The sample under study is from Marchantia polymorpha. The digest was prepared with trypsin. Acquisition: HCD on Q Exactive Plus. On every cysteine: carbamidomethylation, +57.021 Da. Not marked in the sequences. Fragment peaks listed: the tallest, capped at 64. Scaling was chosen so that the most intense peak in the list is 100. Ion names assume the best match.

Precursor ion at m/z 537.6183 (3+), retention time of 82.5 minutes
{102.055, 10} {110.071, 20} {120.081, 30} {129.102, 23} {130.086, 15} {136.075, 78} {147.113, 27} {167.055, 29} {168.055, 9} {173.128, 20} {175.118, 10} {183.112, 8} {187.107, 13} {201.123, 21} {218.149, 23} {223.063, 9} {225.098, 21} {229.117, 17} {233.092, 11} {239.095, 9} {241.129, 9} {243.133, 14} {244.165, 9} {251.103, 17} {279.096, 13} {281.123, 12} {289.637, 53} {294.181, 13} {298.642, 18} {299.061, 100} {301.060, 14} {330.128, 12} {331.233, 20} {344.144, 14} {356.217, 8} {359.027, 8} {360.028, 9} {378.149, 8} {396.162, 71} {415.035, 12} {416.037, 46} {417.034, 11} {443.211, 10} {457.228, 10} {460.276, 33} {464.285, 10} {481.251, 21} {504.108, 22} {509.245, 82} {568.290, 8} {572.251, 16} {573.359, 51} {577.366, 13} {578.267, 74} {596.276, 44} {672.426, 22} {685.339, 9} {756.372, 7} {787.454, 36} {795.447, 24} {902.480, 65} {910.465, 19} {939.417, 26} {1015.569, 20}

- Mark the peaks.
  y1 at 147.113; y2 at 218.149; y3 at 331.233; y4 at 460.276; y5 at 573.359; y6 at 672.426; y7 at 787.454; y8 at 902.480; y9 at 1015.569; b2 at 225.098; b4 at 396.162; b5 at 509.245; b6 at 596.276; b6^2 at 298.642; b9 at 939.417; y1-H2O at 129.102; y1-NH3 at 130.086; y2-NH3 at 201.123; b4-H2O at 378.149; b6-H2O at 578.267; b6-H2O^2 at 289.637; a5 at 481.251; internal-LD at 229.117; internal-IE at 243.133; internal-DDV at 330.128; internal-LDD at 344.144; internal-IEI at 356.217; internal-LDDV at 443.211; internal-DVIE at 457.228; immonium E at 102.055; immonium H at 110.071

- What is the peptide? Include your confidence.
    HSGNISLDDVIEIAK, probability 0.99

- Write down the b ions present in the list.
  b2, b4, b5, b6 and b9.

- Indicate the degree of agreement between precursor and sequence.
  Against the calculated m/z of 537.6177, the error is +1.2 ppm.

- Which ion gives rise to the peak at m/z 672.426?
  The peak at m/z 672.426 is the ion y6, which here means the last 6 residues (VIEIAK), charge 1+.

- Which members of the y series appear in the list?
  y1, y2, y3, y4, y5, y6, y7, y8 and y9.